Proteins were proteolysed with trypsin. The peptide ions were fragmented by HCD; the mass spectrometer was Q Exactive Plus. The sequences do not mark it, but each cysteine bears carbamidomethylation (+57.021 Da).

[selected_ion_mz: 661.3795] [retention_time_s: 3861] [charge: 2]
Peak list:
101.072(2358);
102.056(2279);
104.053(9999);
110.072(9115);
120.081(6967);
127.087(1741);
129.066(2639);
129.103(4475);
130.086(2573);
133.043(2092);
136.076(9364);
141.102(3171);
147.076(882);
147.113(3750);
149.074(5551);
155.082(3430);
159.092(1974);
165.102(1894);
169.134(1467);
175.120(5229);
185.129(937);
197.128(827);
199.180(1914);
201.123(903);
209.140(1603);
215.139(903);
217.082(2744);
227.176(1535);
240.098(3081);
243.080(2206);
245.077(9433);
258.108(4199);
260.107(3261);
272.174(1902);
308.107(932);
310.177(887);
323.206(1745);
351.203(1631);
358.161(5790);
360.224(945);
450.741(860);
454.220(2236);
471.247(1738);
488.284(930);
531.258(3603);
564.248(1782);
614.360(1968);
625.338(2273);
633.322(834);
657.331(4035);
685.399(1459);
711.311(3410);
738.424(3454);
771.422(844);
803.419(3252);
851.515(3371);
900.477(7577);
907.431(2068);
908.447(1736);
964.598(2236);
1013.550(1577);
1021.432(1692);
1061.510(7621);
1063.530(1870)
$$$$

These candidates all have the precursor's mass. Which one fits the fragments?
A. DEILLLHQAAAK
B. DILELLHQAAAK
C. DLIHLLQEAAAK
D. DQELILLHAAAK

A, peptide DEILLLHQAAAK.

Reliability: almost certain
Annotated peaks: [(147.11, "y1 +K"), (360.22, "y4 +AAA"), (488.28, "y5 +Q"), (625.34, "y6 +H"), (738.42, "y7 +L"), (851.52, "y8 +L"), (964.60, "y9 +L"), (245.08, "b2 +DE"), (358.16, "b3 +I"), (471.25, "b4 +L"), (129.10, "y1-H2O"), (130.09, "y1-NH3"), (201.12, "y2-NH3"), (217.08, "a2"), (101.07, "Imm-Q"), (102.06, "Imm-E"), (110.07, "Imm-H")]
Probable second peptide in the scan: MQPGPVFGNMDK, 2+, precursor 660.81. Ions: b2 260.11, y5 564.25, y6 711.31, y8 907.43, y10 1061.51